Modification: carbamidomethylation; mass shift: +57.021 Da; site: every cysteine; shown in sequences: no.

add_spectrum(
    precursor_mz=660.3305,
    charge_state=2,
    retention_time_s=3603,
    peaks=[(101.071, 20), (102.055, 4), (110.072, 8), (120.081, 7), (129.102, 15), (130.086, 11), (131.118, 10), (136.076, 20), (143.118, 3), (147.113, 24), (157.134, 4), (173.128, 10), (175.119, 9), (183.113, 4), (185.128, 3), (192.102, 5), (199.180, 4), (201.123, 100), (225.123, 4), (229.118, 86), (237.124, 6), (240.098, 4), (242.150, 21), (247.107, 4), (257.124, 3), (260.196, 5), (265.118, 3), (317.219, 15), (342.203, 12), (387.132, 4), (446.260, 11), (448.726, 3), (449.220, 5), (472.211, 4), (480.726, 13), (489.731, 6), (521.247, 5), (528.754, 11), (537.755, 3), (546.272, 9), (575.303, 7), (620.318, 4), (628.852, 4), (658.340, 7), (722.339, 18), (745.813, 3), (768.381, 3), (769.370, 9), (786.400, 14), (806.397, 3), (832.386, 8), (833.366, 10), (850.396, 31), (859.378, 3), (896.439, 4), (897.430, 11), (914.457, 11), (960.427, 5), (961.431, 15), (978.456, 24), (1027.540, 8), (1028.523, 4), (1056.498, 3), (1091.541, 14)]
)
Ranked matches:
1. DLLQQM[Oxidation]EEGLK [firm]
Calculated mass: 1318.6439 Da
Measured neutral mass: 1318.646 Da
Annotated peaks: 201.123 a2, 229.118 b2, 850.396 y7, 147.113 y1, 978.456 y8, 242.150 LQ internal, 101.071 immonium Q, 722.339 y6, 129.102 y1-H2O, 961.431 y8-NH3, 317.219 y3, 786.400 y7-CH4SO, 1091.541 y9, 480.726 y8-H2O++, 342.203 b3, 446.260 y4, 130.086 y1-NH3, 914.457 y8-CH4SO, 833.366 y7-NH3, 546.272 y9++, 1027.540 y9-CH4SO, 832.386 y7-H2O, 658.340 y6-CH4SO, 575.303 y5, 489.731 y8++, 260.196 y2, 102.055 immonium E, 257.124 QQ internal, 537.755 y9-NH3++

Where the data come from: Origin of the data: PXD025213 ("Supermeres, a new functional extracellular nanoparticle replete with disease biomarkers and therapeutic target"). Sample organism: Homo sapiens. Proteins were subjected to digestion with trypsin. Instrument and fragmentation method: Q Exactive Plus, HCD.